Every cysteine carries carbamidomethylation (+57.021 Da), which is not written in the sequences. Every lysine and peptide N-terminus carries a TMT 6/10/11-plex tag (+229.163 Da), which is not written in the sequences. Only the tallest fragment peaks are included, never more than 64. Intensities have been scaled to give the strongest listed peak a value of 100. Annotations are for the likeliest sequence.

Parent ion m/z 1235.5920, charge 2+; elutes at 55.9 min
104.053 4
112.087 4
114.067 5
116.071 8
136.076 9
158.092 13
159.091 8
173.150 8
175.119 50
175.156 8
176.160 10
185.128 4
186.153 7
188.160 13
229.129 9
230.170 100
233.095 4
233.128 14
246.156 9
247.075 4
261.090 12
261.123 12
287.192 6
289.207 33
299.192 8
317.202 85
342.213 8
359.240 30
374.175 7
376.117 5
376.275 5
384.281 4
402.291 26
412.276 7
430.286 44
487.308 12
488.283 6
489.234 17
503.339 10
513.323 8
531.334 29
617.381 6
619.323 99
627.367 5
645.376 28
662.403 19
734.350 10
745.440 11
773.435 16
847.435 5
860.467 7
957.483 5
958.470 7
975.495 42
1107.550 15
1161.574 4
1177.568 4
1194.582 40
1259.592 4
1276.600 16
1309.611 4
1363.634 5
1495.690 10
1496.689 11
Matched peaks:
  104.053 imm M
  112.087 imm R-NH3
  136.076 imm Y
  158.092 y1-NH3
  159.091 imm W
  175.119 y1
  185.128 LA internal
  229.129 y2-NH3
  230.170 tag ion
  233.095 ME-CO internal
  233.128 PY-CO internal
  246.156 y2
  247.075 DM internal
  261.090 ME internal
  261.123 PY internal
  289.207 a1
  317.202 b1
  342.213 y3-NH3
  359.240 y3
  374.175 MEL internal
  376.117 DME internal
  402.291 a2
  412.276 b2-H2O
  430.286 b2
  488.283 y4
  489.234 PYLD internal
  503.339 a3
  513.323 b3-H2O
  531.334 b3
  617.381 a4
  619.323 y5
  627.367 b4-H2O
  645.376 b4
  734.350 y6
  745.440 a5
  773.435 b5
  847.435 y7
  860.467 b6
  957.483 b7-H2O
  958.470 b7-NH3
  975.495 b7
  1107.550 y9
  1161.574 b8
  1194.582 y10
  1276.600 b9
  1309.611 y11
  1363.634 b10
  1495.690 y12
  1496.689 y12 iso1
Best hit: SLTNQSDWDSPYLDMELAR, probability 99%
Modified residues: only the fixed ones
Calculated monoisotopic mass: 2469.1685 Da
Bonds covered: 17 of 18
Protein: Synaptopodin 2-like protein (Synpo2l, Q8BWB1)
Residues: 342-360
Protein's organism: Mus musculus
Order not shown by the fragments: P11-Y12

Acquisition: The material is from Mus musculus. Digested with trypsin. The instrument was Q Exactive, and the fragmentation method was HCD.